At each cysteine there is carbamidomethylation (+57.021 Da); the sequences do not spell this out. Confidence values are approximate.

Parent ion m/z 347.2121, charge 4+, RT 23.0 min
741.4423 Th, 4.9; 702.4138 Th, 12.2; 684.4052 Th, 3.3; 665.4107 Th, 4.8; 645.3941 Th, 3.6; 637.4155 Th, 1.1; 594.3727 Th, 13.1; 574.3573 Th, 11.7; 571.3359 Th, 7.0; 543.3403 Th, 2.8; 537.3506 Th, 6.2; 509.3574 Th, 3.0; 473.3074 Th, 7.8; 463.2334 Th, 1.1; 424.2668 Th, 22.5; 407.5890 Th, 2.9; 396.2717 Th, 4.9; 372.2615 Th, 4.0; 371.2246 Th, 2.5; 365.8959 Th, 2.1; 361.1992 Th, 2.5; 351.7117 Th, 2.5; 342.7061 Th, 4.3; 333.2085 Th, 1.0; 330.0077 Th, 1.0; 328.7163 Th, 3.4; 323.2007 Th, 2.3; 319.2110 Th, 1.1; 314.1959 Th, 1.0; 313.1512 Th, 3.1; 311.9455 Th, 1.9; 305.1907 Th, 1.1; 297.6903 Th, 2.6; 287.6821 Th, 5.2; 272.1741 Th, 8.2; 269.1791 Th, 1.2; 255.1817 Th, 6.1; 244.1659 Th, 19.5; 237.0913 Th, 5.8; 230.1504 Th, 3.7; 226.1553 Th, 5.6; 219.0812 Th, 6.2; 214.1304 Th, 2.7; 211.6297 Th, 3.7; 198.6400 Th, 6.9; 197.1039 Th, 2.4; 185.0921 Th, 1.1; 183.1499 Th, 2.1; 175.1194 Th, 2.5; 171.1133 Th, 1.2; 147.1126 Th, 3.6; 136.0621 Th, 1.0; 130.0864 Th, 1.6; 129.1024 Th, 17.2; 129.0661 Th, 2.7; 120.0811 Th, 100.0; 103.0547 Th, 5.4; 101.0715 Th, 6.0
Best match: FGRPLLGATTKPK [confident, 99%]
Mods: none; Precursor error: +0.2 ppm; Matched intensity: 71%; Bonds covered: 9 of 12; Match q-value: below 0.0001; Order not shown by the fragments: F1-R3, P4-L5
Interpreted peaks: 120.0811 imm. F; 424.2668 int(GRPL); 244.1659 y2; 129.1024 y1-H2O; 702.4138 y7; 574.3573 y5; 473.3074 y4; 571.3359 b5; 101.0715 int(GA-CO); 226.1553 y2-H2O; 287.6821 y5++; 741.4423 b7; 342.7061 precursor-H2O++++; 372.2615 y3; 230.1504 int(TK); 645.3941 y6; 147.1126 y1; 684.4052 y7-H2O; 543.3403 a5; 129.0661 int(GA); 214.1304 int(GR); 351.7117 y7++; 371.2246 b7++; 361.1992 b3; 323.2007 y6++; 130.0864 y1-NH3; 171.1133 int(LG); 314.1959 y6-H2O++

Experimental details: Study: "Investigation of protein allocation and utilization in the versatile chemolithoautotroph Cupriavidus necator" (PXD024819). This one is from Cupriavidus necator H16. Recorded for this sample: strain: H16 (DSM 428); genome: GCA_000009285.2; material: whole cells; setting: chemostat steady state; medium: minimal medium, ammonium limitation (fructose carbon source); dilution rate: 0.25 per hour. The protease here was trypsin. How were the spectra acquired? On Q Exactive HF, using HCD.